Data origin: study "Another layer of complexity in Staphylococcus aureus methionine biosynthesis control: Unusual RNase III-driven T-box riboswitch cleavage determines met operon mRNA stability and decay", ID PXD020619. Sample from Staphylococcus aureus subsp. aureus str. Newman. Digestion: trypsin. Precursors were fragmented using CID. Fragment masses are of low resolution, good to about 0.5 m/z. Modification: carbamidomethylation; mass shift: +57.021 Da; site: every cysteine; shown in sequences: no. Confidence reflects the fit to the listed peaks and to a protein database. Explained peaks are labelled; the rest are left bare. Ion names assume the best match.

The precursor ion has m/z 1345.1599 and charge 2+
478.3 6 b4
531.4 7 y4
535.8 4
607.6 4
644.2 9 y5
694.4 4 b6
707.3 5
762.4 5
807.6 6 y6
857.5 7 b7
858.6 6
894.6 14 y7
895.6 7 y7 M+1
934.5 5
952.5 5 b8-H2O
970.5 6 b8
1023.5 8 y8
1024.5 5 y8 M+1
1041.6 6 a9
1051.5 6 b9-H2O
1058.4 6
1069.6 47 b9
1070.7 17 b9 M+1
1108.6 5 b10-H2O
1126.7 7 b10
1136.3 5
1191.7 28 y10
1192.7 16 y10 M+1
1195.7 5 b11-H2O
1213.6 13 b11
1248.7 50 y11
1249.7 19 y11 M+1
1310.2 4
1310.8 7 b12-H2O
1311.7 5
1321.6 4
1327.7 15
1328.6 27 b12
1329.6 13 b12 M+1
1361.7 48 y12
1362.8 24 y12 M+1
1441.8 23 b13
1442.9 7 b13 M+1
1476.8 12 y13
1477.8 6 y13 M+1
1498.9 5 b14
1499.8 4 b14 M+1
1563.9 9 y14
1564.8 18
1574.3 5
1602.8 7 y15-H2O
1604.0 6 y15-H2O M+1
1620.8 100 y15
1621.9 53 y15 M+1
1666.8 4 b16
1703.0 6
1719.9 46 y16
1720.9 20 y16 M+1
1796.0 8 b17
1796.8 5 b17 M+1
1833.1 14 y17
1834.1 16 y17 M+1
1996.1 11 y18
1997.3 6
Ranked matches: {"YKADESYLVGSDLGPAESYLNIER": "99%"}
Monoisotopic mass: 2688.2919 Da
Precursor error: +5.0 ppm
Cleavages seen: 15 of 23
Protein: Pyruvate carboxylase (pycA, A0A0H3JRU9)
Position in protein: 45-68
Precursor neutral mass: 2688.305 Da